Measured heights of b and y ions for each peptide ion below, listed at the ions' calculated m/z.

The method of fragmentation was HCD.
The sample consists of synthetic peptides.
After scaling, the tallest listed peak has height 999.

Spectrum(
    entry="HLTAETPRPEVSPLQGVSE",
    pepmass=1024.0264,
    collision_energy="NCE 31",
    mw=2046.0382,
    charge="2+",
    mz=[148.060,235.092,251.150,352.198,423.235,519.241,552.278,653.325,659.841,708.367,729.378,764.910,816.410,828.939,857.450,906.479,906.984,950.500,1132.575,1141.573,1231.643,1318.675,1394.727,1495.775,1528.812,1624.818,1656.870,1695.855,1713.892,1796.902,1909.987],
    h=[21,157,999,114,73,54,124,112,67,25,76,84,34,209,320,46,175,52,53,26,60,101,178,76,89,37,18,74,34,267,24],
    ion=["y1","y2","b2","b3","b4","y5","b5","b6","b12^2","b13^2","y7","b14^2","y8","b15^2","b16^2","b8","b17^2","b18^2","b10","y11","b11","b12","y13","y14","b14","y15","b15","y16","b16","y17","y18"]
)

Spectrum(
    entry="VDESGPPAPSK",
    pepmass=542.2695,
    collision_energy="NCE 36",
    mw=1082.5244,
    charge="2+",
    mz=[147.113,215.103,234.145,298.674,327.184,331.198,344.145,402.235,431.177,488.199,499.287,585.251,596.340,653.362,740.394,753.341,869.436,984.463],
    h=[95,657,140,95,4,999,88,112,17,6,296,4,818,485,554,14,314,397],
    ion=["y1","b2","y2","y6^2","y7^2","y3","b3","y4","b4","b5","y5","b6","y6","y7","y8","b8","y9","y10"]
)

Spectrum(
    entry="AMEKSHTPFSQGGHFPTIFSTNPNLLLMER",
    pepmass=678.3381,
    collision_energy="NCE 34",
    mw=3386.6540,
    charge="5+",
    mz=[175.119,203.085,218.105,304.162,332.127,342.660,393.184,435.202,460.222,493.279,499.230,515.245,547.254,548.286,558.761,580.603,614.286,644.340,651.981,661.370,679.812,684.313,701.004,730.014,748.341,774.454,785.361,821.875,888.497,920.925,977.467,985.550,1029.482,1051.002,1094.518,1202.063,1244.573,1642.743],
    h=[245,87,9,84,30,32,98,390,17,236,67,45,33,999,26,13,224,21,71,758,30,66,30,16,140,328,136,185,175,164,239,215,18,70,38,24,16,15],
    ion=["y1","b2","y3^2","y2","b3","b6^2","b7^2","y3","b4","y8^2","b14^3","b9^2","b5","y4","b10^2","b16^3","b17^3","y11^2","b18^3","y5","b13^2","b6","b19^3","b20^3","b14^2","y6","b7","b15^2","y7","b17^2","b18^2","y8","b9","b19^2","b20^2","b22^2","b11","b15"]
)

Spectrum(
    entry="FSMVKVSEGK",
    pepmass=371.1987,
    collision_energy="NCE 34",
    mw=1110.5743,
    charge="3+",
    mz=[147.113,204.134,235.108,324.190,333.177,373.724,390.210,420.209,439.244,482.760,519.277,647.372,746.441],
    h=[999,828,160,140,293,212,80,899,124,276,794,907,596],
    ion=["y1","y2","b2","y6^2","y3","y7^2","b7^2","y4","y8^2","y9^2","y5","y6","y7"]
)

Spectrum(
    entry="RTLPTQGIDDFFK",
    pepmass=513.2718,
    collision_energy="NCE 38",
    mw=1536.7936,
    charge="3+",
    mz=[147.113,234.650,258.156,285.174,294.181,371.240,377.714,441.250,468.293,556.277,569.341,671.304,697.399,754.421,784.388,841.409,969.468,1070.515],
    h=[132,10,94,28,237,999,18,128,5,95,159,205,30,108,39,199,5,7],
    ion=["y1","b4^2","b2","b5^2","y2","b3","b7^2","y3","b4","y4","b5","y5","b6","b7","y6","y7","y8","y9"]
)

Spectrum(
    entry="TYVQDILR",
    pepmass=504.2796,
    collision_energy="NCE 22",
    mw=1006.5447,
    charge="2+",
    mz=[175.119,265.118,288.203,322.690,364.187,372.224,401.287,453.756,492.245,516.314,607.272,644.373,720.356,743.441,833.440,906.504],
    h=[40,674,36,9,135,186,41,77,23,154,14,489,9,999,7,29],
    ion=["y1","b2","y2","y5^2","b3","y6^2","y3","y7^2","b4","y4","b5","y5","b6","y6","b7","y7"]
)

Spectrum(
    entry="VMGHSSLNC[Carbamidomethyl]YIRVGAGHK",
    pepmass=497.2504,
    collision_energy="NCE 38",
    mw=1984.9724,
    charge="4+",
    mz=[147.113,231.116,284.172,341.193,362.714,419.256,425.197,469.252,500.788,549.269,566.955,580.803,599.261,629.642,637.825,712.345,724.421,737.883,781.399,878.439,1000.569],
    h=[999,107,245,109,73,271,91,274,276,110,219,399,96,83,274,81,194,281,496,103,110],
    ion=["y1","b2","y2","y3","y7^2","y8^2","b4","y5","y9^2","b15^3","y15^3","y10^2","b6","y17^3","y11^2","b7","y7","y13^2","y14^2","y16^2","y9"]
)

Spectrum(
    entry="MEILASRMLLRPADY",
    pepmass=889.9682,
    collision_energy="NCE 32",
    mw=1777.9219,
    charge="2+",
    mz=[182.081,261.090,297.108,374.174,465.198,487.258,621.299,657.873,703.385,734.383,741.918,759.927,799.431,801.429,847.467,978.508,1045.553,1158.637],
    h=[31,153,42,123,121,29,36,200,18,25,35,239,999,32,27,41,20,25],
    ion=["y1","b2","y2","b3","y4","b4","y5","b11^2","y12^2","y6","b13^2","y13^2","b14^2","b7","y7","y8","b9","b10"]
)

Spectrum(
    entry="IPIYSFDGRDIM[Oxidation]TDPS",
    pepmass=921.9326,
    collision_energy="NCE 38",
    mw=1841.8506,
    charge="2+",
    mz=[203.103,211.144,318.130,324.228,487.292,574.324,763.371,1007.446,1164.568,1277.652,1356.574,1519.637],
    h=[497,999,23,215,28,24,31,39,37,22,29,31],
    ion=["y2","b2","y3","b3","b4","b5","b13^2","y9","b10","b11","y12","y13"]
)

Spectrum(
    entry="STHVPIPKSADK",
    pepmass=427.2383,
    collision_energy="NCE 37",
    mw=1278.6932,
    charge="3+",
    mz=[147.113,189.087,261.637,262.140,323.182,326.146,333.177,420.209,425.214,428.250,522.267,548.304,635.351,645.357,758.441,855.493],
    h=[283,63,60,326,205,949,194,893,642,30,187,293,64,999,25,127],
    ion=["y1","b2","b5^2","y2","y6^2","b3","y3","y4","b4","y8^2","b5","y5","b6","y6","y7","y8"]
)

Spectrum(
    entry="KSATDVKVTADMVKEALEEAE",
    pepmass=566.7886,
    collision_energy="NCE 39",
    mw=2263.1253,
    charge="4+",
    mz=[148.060,216.134,219.098,287.171,388.219,415.243,465.766,492.269,501.285,503.246,535.284,558.798,558.963,602.314,624.319,673.853,730.409,737.900,802.422,829.478,837.940,930.525,1116.589,1247.630,1346.698],
    h=[999,37,306,18,18,17,20,19,32,132,17,74,23,163,82,99,86,23,37,49,40,27,13,18,14],
    ion=["y1","b2","y2","b3","b4","b8^2","b9^2","b14^3","b10^2","b5","b15^3","b11^2","b16^3","b6","b12^2","b13^2","b7","b14^2","b15^2","b8","b16^2","b9","b11","b12","b13"]
)